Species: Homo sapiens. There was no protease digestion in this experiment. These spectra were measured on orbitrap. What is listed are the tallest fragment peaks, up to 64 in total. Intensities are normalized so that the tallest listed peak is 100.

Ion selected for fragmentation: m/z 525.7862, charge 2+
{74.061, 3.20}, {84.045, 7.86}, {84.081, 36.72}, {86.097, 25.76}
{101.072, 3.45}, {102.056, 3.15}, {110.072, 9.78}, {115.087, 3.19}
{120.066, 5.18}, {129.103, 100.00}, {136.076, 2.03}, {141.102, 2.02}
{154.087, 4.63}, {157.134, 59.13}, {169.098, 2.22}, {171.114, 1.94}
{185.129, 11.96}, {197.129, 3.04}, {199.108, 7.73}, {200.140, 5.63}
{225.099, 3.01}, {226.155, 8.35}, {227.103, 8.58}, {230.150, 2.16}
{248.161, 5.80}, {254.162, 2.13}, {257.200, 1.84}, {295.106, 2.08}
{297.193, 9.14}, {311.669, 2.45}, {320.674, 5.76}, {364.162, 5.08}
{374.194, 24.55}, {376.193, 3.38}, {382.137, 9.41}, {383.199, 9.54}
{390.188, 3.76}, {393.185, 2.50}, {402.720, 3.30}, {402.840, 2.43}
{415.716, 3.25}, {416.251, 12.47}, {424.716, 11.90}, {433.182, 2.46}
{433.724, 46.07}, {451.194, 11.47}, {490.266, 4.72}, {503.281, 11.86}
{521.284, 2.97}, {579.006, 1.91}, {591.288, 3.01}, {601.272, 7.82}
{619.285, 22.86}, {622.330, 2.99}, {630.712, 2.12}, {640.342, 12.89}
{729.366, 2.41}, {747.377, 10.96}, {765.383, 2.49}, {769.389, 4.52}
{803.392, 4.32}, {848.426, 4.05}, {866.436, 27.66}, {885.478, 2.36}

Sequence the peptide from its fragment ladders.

The 2+ precursor at m/z 525.7862 corresponds to a neutral mass of 1049.558 Da.

y ions read from the C-terminal end; the starting point is water plus a proton (19.018):
y1 120.066: +101.048 = T
y2 248.161: +128.095 = K
y4 416.251: +168.090 = a mass that would fit A + P
y5 503.281: +87.030 = S
y6 640.342: +137.061 = H
y7 769.389: +129.047 = E
y8 866.436: +97.047 = P
Intact peptide (MH+) less the final y ion: 184.13 = a mass that would fit A + L/I

That gives [184.13]PEHS[168.090]KT; these steps do not settle the rest.

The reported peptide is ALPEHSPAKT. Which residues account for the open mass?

Gap 184.13 -> AL (184.121)
Gap 168.090 -> PA (168.090)
Its calculated mass is 1049.551 Da, and the precursor gives 1049.558.

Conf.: 99%
Ion assignments:
157.134: a2
433.724: y8++
84.081: immonium K-NH3
866.436: y8
86.097: immonium L/I
619.285: internal-PEHSPA
640.342: y6
416.251: y4
185.129: b2
424.716: y8-H2O++
503.281: y5
451.194: internal-PEHS
110.072: immonium H
297.193: internal-PAK
227.103: internal-PE
84.045: immonium E-H2O
199.108: internal-PE-CO
248.161: y2
320.674: y6++
200.140: internal-AK
120.066: y1
364.162: internal-PEH
490.266: y9++
769.389: y7
848.426: y8-H2O
376.193: y7-H2O++
74.061: immonium T
102.056: y1-H2O
225.099: internal-HS
622.330: y6-H2O
311.669: y6-H2O++
169.098: internal-PA
230.150: y2-H2O
141.102: internal-PA-CO